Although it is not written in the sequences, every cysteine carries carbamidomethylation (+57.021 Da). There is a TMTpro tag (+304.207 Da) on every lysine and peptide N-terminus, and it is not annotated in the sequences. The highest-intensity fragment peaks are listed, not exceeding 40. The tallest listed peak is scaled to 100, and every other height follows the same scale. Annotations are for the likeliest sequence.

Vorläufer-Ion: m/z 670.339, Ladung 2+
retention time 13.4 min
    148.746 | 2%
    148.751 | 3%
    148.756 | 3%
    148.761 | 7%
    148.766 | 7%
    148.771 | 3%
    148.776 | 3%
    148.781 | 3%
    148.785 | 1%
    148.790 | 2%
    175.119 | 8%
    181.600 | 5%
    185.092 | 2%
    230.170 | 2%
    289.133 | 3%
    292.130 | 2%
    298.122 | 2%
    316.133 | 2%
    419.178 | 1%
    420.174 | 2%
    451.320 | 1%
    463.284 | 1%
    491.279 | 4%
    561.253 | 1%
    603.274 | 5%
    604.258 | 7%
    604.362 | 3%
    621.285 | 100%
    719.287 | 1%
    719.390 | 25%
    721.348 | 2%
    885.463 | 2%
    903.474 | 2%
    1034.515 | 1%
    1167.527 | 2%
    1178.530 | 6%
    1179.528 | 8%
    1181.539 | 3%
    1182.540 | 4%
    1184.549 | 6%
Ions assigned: [(175.119, "y1 +R"), (621.285, "y5"), (491.279, "b2 +GE"), (604.362, "b3 +I"), (719.390, "b4 +D"), (903.474, "b6 +PS"), (1034.515, "b7 +M"), (289.133, "y2-NH3"), (420.174, "y3-NH3"), (603.274, "y5-H2O"), (604.258, "y5-NH3"), (719.287, "y6-NH3"), (885.463, "b6-H2O"), (463.284, "a2"), (185.092, "int PS"), (298.122, "int PSM-H2O"), (316.133, "int PSM")]
Putative IDs:
1. GEIDPSMMR (0.99)
Mods: only the fixed ones
Cleavages seen: 6 of 8
Observed mass: 1338.663 Da
Order taken from the database: G1-E2, P5-S6

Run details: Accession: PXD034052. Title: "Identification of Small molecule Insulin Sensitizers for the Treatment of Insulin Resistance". Sample source (organism): Mus musculus. Protease used: trypsin. Which instrument and fragmentation? Orbitrap Eclipse and HCD.